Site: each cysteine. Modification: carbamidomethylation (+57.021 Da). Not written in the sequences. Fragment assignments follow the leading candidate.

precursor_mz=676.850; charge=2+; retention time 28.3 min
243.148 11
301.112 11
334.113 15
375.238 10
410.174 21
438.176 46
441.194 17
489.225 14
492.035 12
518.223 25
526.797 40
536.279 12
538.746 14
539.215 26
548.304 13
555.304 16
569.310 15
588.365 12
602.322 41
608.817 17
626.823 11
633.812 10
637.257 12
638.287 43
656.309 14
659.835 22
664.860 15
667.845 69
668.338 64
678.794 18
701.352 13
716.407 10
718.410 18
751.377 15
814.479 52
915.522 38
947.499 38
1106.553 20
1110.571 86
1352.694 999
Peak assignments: 602.322 y5; 814.479 y7; 915.522 y8; 526.797 y9²⁺; 555.304 y10²⁺; 301.112 b3; 438.176 b4; 539.215 b5; 638.287 b6; 751.377 b7; 410.174 a4; 667.845 prec-H2O²⁺; 668.338 prec-NH3²⁺; 1352.694 prec
First choice: NEGHTVIEAINR (0.99)
Chemical formula: C56H93N19O20
Calculated monoisotopic mass: 1351.6844 Da
Intensity explained: 76%
Residues the ladder does not order: N1-E2, E8-R12

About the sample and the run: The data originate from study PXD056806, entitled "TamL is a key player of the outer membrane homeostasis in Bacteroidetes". The sample was taken from Flavobacterium johnsoniae. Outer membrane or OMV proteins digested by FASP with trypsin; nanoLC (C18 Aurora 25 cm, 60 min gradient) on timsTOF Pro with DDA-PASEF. Sample conditions: medium: CYE medium. Digestion was done with trypsin. Run on timsTOF Pro.